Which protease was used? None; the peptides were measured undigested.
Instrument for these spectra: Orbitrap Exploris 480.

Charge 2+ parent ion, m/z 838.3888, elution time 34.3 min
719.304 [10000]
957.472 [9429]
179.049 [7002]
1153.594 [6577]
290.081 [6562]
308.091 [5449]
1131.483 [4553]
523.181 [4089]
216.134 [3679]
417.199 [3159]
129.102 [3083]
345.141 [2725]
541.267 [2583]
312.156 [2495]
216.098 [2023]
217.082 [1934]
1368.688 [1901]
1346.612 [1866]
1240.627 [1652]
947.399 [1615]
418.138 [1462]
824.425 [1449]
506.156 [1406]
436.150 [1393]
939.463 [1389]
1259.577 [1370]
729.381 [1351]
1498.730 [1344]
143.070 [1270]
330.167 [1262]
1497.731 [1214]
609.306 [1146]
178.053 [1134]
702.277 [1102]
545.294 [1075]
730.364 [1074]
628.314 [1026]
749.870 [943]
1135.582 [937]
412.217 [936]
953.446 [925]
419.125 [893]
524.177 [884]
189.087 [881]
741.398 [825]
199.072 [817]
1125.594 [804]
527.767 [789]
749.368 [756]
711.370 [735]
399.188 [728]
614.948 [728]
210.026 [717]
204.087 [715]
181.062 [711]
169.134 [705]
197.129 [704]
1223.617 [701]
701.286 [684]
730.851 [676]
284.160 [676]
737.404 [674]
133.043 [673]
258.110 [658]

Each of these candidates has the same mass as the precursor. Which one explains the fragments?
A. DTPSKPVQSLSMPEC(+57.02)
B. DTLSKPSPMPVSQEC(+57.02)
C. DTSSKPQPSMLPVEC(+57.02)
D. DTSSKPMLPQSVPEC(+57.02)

Option B, DTLSKPSPMPVSQEC(+57.02). Match counts for b and y ions: 6 for A, 21 for B, 6 for C and 8 for D.

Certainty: firm, 99%
Ions assigned: [(133.043, "C(cam) immonium"), (169.134, "int PV-CO"), (179.049, "y1"), (189.087, "a2"), (197.129, "int PV"), (199.072, "b2-H2O"), (216.098, "int SQ"), (216.134, "int SK"), (217.082, "b2"), (258.110, "int QE"), (284.160, "int PVS"), (290.081, "y2-H2O"), (308.091, "y2"), (312.156, "b3-H2O"), (330.167, "b3"), (345.141, "int SQE"), (399.188, "b4-H2O"), (412.217, "int PVSQ"), (417.199, "b4"), (418.138, "y3-H2O"), (419.125, "y3-NH3"), (436.150, "y3"), (506.156, "y4-NH3"), (523.181, "y4"), (527.767, "b10^2"), (545.294, "b5"), (609.306, "int PSPMPV"), (702.277, "y6-NH3"), (711.370, "b7-H2O"), (719.304, "y6"), (729.381, "b7"), (749.368, "b14^2"), (749.870, "b14^2 iso1"), (939.463, "b9-H2O"), (947.399, "y8"), (957.472, "b9"), (1125.594, "a11"), (1131.483, "y10"), (1135.582, "b11-H2O"), (1153.594, "b11"), (1240.627, "b12"), (1259.577, "y11"), (1346.612, "y12"), (1368.688, "b13"), (1497.731, "b14"), (1498.730, "b14 iso1")]